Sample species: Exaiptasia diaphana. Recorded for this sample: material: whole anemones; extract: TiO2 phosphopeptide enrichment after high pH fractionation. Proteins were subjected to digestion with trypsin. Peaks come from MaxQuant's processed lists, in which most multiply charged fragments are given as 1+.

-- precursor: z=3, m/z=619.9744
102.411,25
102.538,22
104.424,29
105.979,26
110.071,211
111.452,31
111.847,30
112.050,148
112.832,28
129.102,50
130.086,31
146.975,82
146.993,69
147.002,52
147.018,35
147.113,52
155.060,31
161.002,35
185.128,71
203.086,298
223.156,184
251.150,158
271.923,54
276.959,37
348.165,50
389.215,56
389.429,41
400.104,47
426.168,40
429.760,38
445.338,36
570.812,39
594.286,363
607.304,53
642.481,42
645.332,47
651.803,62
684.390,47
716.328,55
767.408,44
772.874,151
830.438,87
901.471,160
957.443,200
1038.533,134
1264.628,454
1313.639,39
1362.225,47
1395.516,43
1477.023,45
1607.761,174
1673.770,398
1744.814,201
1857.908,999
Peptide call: HIDIDPEHANVLDGNAK
How sure: 0.90
Next best: none
Error: -0.2 ppm; From protein: Glucosamine-6-phosphate isomerase (A0A913XXM3); Position in protein: 96-112; Organism: Exaiptasia diaphana; Neutral mass: 1856.901 Da; Stretches of unproven order: H1-I2, D3-D5, P6-E7, N10-D13, G14-A16
Identified fragments:
m/z 110.071: immonium H
m/z 129.102: y1-H2O
m/z 130.086: y1-NH3
m/z 147.113: y1
m/z 223.156: a2
m/z 251.150: b2
m/z 348.165: b3-H2O
m/z 389.215: y4
m/z 594.286: b5
m/z 830.438: y8
m/z 901.471: y9
m/z 957.443: b8
m/z 1038.533: y10
m/z 1264.628: y12
m/z 1607.761: y15
m/z 1857.908: precursor